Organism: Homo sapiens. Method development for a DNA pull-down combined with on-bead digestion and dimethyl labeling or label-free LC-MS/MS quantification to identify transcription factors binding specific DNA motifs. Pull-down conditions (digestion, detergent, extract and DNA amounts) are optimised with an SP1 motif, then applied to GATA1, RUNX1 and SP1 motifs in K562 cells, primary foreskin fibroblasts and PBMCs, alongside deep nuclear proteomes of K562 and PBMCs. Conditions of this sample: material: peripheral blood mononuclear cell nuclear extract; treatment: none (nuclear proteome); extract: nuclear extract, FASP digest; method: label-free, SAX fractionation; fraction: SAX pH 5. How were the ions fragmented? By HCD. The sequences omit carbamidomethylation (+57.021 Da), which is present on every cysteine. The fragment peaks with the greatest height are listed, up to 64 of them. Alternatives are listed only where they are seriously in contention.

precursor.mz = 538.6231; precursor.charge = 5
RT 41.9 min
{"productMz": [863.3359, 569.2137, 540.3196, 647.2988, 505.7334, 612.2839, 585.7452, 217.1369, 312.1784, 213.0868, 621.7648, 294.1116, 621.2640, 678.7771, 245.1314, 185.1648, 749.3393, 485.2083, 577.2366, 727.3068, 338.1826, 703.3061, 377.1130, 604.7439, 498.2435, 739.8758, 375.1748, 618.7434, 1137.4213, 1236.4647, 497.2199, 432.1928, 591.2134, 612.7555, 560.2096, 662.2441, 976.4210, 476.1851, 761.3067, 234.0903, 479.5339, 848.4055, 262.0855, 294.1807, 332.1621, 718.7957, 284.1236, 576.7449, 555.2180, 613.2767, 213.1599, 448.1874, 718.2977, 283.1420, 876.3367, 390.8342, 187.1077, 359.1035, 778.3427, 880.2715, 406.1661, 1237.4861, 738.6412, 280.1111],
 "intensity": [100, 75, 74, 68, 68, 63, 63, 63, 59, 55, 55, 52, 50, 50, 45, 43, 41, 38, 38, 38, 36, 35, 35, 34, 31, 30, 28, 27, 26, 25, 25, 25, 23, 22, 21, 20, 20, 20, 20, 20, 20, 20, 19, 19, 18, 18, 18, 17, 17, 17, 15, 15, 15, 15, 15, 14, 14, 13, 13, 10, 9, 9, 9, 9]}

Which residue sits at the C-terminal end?
Arginine, i.e. R.

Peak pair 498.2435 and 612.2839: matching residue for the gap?
With a residue mass of 114.0429, asparagine (N) matches the gap of 114.0404.

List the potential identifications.
1. CTDVDECKEVPDACFNHNGEHR (high)

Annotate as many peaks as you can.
{"b9²⁺": 569.21, "y8²⁺": 505.73, "y5": 612.28, "y9²⁺": 585.75, "y2": 312.18, "internal PD": 213.09, "y10²⁺ 13C": 621.76, "y10²⁺": 621.26, "y11²⁺": 678.78, "y6": 749.34, "y12³⁺": 485.21, "y9-NH3²⁺": 577.24, "y12²⁺": 727.31, "b3": 377.11, "y4": 498.24, "y6²⁺": 375.17, "b10²⁺": 618.74, "b9": 1137.42, "y8-NH3²⁺": 497.22, "y7²⁺": 432.19, "b5": 591.21, "y10-NH3²⁺": 612.76, "b9-H2O²⁺": 560.21, "y16-H2O²⁺": 976.42, "b4": 476.19, "a2": 234.09, "b2": 262.09, "y12-NH3²⁺": 718.80, "internal PDA": 284.12, "y9-H2O²⁺": 576.74, "a4": 448.19, "y12-H2O²⁺": 718.30, "y9³⁺": 390.83, "b3-H2O": 359.10, "b7": 880.27, "y18³⁺": 738.64}

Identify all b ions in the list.
b2, b3, b4, b5, b7, b9 and b10.

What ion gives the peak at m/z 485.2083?
m/z 485.2083 is assigned as y12³⁺, that is, the last 12 residues (PDACFNHNGEHR), charge 3+.